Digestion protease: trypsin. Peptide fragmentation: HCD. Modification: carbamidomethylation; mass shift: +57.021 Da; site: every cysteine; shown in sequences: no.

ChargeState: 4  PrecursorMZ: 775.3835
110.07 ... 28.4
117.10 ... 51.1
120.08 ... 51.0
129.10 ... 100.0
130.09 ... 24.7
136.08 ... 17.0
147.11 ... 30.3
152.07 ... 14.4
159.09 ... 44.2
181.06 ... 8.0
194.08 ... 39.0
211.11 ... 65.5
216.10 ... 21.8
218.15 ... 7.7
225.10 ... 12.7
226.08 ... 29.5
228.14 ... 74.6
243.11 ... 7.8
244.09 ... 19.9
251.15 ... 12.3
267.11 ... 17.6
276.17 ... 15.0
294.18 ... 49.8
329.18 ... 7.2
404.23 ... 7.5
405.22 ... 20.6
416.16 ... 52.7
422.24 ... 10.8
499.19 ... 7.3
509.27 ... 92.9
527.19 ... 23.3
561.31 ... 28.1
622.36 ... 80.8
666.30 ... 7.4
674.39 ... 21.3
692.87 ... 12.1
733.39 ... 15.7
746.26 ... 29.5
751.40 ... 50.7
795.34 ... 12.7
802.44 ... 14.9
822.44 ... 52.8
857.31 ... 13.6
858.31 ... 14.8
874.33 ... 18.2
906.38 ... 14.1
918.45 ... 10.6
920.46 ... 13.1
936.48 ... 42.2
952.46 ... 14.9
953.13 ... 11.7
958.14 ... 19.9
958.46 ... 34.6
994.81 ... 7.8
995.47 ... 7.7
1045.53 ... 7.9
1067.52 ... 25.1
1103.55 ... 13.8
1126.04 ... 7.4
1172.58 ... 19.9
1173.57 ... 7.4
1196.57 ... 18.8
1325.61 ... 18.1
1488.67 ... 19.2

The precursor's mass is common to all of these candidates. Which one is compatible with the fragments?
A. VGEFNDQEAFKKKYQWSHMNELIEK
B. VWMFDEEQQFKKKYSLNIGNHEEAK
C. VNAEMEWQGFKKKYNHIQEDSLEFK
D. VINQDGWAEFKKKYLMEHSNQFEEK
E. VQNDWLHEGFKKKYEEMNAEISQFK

Answer: E, VQNDWLHEGFKKKYEEMNAEISQFK. Match counts for b and y ions: 1 for A, 2 for B, 3 for C, 1 for D and 14 for E.

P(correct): 0.99
Fragment matches: H immonium at 110.07, F immonium at 120.08, y1-H2O at 129.10, y1-NH3 at 130.09, Y immonium at 136.08, y1 at 147.11, W immonium at 159.09, b2-NH3 at 211.11, internal-SQ at 216.10, b2 at 228.14, internal-QN at 243.11, internal-LH at 251.15, internal-HE at 267.11, y2-H2O at 276.17, y2 at 294.18, internal-ISQ at 329.18, y3-H2O at 404.23, y3-NH3 at 405.22, internal-NDW at 416.16, y3 at 422.24, y4 at 509.27, y5 at 622.36, y6-H2O at 733.39, y6 at 751.40, y7 at 822.44, y8 at 936.48, y9 at 1067.52, y18 2+ at 1103.55, y10 at 1196.57, y11 at 1325.61, y12 at 1488.67